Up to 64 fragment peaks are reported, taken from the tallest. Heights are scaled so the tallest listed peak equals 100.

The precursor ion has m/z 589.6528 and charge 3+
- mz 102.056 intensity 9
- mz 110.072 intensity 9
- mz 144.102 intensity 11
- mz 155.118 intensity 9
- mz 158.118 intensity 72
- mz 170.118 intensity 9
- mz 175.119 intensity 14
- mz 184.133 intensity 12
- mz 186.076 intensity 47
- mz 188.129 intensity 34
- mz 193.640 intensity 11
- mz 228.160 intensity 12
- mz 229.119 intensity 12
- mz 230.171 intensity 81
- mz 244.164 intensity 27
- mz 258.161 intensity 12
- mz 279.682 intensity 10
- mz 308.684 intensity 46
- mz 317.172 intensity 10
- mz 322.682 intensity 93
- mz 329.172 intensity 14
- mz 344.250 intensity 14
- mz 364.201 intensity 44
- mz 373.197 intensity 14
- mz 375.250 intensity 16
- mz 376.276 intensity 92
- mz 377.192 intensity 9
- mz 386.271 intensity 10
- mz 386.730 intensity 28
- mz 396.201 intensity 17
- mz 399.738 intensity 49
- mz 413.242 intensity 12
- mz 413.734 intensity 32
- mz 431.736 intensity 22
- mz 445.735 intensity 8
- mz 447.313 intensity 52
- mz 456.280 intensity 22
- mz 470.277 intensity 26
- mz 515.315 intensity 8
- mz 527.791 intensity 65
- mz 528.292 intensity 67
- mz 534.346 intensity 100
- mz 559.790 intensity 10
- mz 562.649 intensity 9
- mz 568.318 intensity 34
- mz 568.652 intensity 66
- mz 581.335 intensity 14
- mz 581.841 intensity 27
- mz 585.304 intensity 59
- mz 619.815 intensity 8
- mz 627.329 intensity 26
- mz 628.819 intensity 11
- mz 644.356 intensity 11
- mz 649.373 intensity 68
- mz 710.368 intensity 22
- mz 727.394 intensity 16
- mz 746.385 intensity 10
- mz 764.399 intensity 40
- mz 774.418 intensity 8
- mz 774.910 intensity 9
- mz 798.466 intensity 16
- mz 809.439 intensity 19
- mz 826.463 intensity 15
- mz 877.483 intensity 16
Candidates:
* (tmt)-REEM(ox)VLDDSAK(tmt) (high)
Formula: C68[13C]8H129N17[15N]2O26S
Calculated monoisotopic mass: 1765.9286 Da
Precursor error: +4.5 ppm
Intensity explained: 45%
Bonds covered: 10 of 10
Organism: Mus musculus
Residues the ladder does not order: none
Peak labels:
- mz 102.056 intensity 9 (imm(E))
- mz 110.072 intensity 9 (n/a)
- mz 144.102 intensity 11 (n/a)
- mz 155.118 intensity 9 (n/a)
- mz 158.118 intensity 72 (n/a)
- mz 170.118 intensity 9 (n/a)
- mz 175.119 intensity 14 (n/a)
- mz 184.133 intensity 12 (n/a)
- mz 186.076 intensity 47 (n/a)
- mz 188.129 intensity 34 (n/a)
- mz 193.640 intensity 11 (b1++)
- mz 228.160 intensity 12 (n/a)
- mz 229.119 intensity 12 (n/a)
- mz 230.171 intensity 81 (cleaved tag)
- mz 244.164 intensity 27 (n/a)
- mz 258.161 intensity 12 (b2++)
- mz 279.682 intensity 10 (n/a)
- mz 308.684 intensity 46 (n/a)
- mz 317.172 intensity 10 (n/a)
- mz 322.682 intensity 93 (b3++)
- mz 329.172 intensity 14 (n/a)
- mz 344.250 intensity 14 (n/a)
- mz 364.201 intensity 44 (n/a)
- mz 373.197 intensity 14 (n/a)
- mz 375.250 intensity 16 (n/a)
- mz 376.276 intensity 92 (y1)
- mz 377.192 intensity 9 (n/a)
- mz 386.271 intensity 10 (b1)
- mz 386.730 intensity 28 (n/a)
- mz 396.201 intensity 17 (b4++)
- mz 399.738 intensity 49 (n/a)
- mz 413.242 intensity 12 (n/a)
- mz 413.734 intensity 32 (n/a)
- mz 431.736 intensity 22 (n/a)
- mz 445.735 intensity 8 (b5++)
- mz 447.313 intensity 52 (y2)
- mz 456.280 intensity 22 (n/a)
- mz 470.277 intensity 26 (n/a)
- mz 515.315 intensity 8 (b2)
- mz 527.791 intensity 65 (n/a)
- mz 528.292 intensity 67 (n/a)
- mz 534.346 intensity 100 (y3)
- mz 559.790 intensity 10 (b7++)
- mz 562.649 intensity 9 (n/a)
- mz 568.318 intensity 34 (precursor-CH4SO+++)
- mz 568.652 intensity 66 (precursor-CH4SO+++ 13C)
- mz 581.335 intensity 14 (n/a)
- mz 581.841 intensity 27 (n/a)
- mz 585.304 intensity 59 (n/a)
- mz 619.815 intensity 8 (n/a)
- mz 627.329 intensity 26 (b3-NH3)
- mz 628.819 intensity 11 (n/a)
- mz 644.356 intensity 11 (b3)
- mz 649.373 intensity 68 (y4)
- mz 710.368 intensity 22 (n/a)
- mz 727.394 intensity 16 (b4-CH4SO)
- mz 746.385 intensity 10 (y5-H2O)
- mz 764.399 intensity 40 (y5)
- mz 774.418 intensity 8 (n/a)
- mz 774.910 intensity 9 (n/a)
- mz 798.466 intensity 16 (n/a)
- mz 809.439 intensity 19 (n/a)
- mz 826.463 intensity 15 (b5-CH4SO)
- mz 877.483 intensity 16 (y6)

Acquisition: Sample source (organism): Mus musculus. Sample details: strain: C57BL/6 background; material: tibialis anterior muscle; health: mixed: healthy and Duchenne muscular dystrophy models; time: 80 weeks of age; multiplexed genotypes: wild type, mdx, mdx52 (3 mice each); fraction: IEF fraction 31. Protein digestion was performed with trypsin. The instrument was Q Exactive, and the fragmentation method was HCD.